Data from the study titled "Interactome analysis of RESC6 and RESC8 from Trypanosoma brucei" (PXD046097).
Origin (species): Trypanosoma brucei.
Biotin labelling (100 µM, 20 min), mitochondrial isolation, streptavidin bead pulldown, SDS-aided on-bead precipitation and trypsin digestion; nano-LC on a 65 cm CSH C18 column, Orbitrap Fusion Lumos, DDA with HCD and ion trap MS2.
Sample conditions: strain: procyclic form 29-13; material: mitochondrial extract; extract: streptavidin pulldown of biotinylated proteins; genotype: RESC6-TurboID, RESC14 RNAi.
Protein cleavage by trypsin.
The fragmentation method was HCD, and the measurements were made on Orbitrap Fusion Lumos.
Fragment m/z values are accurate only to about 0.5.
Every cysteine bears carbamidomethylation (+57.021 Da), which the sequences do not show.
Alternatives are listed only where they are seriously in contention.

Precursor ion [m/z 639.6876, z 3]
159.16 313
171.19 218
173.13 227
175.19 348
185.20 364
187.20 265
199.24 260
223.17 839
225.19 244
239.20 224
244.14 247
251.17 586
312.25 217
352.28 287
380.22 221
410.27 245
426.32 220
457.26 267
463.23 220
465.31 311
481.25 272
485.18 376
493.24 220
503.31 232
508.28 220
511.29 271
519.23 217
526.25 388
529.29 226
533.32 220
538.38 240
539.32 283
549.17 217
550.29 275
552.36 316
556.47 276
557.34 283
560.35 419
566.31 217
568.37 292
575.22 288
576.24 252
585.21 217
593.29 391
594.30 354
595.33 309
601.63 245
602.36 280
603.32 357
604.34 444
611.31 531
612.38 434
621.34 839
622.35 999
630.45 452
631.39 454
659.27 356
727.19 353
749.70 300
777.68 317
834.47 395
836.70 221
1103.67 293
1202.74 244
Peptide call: SYLTHLVASTTLRPTEK
Confidence: fairly confident, 90%
Runners-up: nothing close
Modifications: none | Mass error: +2.2 ppm | Explained intensity: 25% | Backbone bonds with an ion: 7 of 16 | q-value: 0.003 | Protein match: Uncharacterized protein (Tb11.18.0009, Q386U1) | Measured neutral mass: 1916.041 Da
Interpreted peaks:
m/z 223.17: a2
m/z 251.17: b2
m/z 457.26: y4-NH3
m/z 465.31: b4
m/z 485.18: y13+++
m/z 552.36: y10++
m/z 556.47: y15+++
m/z 602.36: b5
m/z 630.45: y5
m/z 727.19: y13++
m/z 777.68: y14++
m/z 834.47: y15++
m/z 1103.67: y10
m/z 1202.74: y11